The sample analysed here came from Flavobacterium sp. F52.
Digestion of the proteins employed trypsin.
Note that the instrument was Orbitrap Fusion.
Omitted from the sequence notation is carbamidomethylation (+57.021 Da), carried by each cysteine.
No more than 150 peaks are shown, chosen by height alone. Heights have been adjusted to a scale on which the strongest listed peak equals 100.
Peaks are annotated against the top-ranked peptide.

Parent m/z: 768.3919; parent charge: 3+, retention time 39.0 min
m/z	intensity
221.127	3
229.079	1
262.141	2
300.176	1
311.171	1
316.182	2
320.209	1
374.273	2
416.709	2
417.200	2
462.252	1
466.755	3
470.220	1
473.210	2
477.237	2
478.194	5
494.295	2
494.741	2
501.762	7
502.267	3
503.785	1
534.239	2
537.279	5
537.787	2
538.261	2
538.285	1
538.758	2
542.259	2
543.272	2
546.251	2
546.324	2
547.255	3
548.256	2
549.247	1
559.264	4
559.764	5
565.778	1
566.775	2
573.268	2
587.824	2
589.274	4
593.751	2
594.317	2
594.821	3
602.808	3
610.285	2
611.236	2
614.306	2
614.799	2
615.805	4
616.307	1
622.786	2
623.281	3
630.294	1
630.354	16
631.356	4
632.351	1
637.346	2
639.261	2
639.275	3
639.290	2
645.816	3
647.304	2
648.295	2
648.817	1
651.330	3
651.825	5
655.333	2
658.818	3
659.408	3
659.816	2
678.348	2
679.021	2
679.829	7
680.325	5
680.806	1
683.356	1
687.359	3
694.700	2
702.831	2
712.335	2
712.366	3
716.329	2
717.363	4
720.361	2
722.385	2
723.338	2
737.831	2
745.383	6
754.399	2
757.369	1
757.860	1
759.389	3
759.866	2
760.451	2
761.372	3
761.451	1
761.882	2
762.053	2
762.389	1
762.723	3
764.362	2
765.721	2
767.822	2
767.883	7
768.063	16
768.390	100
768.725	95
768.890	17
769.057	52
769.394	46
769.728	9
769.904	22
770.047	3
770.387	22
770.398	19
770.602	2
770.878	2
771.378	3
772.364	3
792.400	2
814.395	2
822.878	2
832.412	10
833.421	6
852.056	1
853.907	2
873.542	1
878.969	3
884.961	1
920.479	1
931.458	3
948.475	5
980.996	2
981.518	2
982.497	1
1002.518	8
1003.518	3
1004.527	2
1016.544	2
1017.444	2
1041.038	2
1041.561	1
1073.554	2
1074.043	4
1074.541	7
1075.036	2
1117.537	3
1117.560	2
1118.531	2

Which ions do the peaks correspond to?
768.39 precursor+++; 768.73 precursor+++ isotope; 769.06 precursor+++ 2nd isotope; 769.39 precursor+++ 3rd isotope; 630.35 y5; 832.41 y7; 1002.52 y9; 1074.54 y20++ isotope; 679.83 b14++; 501.76 y9++; 833.42 y7 isotope; 745.38 y6; 537.28 y10++; 680.33 b14++ isotope; 631.36 y5 isotope; 1074.04 y20++; 559.26 b11++; 615.81 b12++; 1003.52 y9 isotope; 502.27 y9++ isotope; 771.38 b16-NH3++; 931.46 b9; 651.33 b13++; 981.00 y18++; 416.71 y7++; 1004.53 y9 2nd isotope; 1075.04 y20++ 2nd isotope; 678.35 y13-NH3++; 814.40 y7-H2O; 1073.55 y10; 494.74 b10++; 616.31 b12++ isotope

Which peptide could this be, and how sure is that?
GVDAGDRFLGELAGISDPETKR
Confidence: very strong, 99%
Other candidates: -

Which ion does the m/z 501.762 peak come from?
The ion y9++ gives the peak at m/z 501.762; it corresponds to the last 9 residues (GISDPETKR), charge 2+.

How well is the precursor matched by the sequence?
We calculate m/z 768.3924, so the error is -0.6 ppm.

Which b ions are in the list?
b9, b10, b11, b12, b13 and b14.

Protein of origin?
GMP synthase [glutamine-hydrolyzing] (guaA, A0A1G5E7M4, Flavobacterium anhuiense), residues 272 to 293.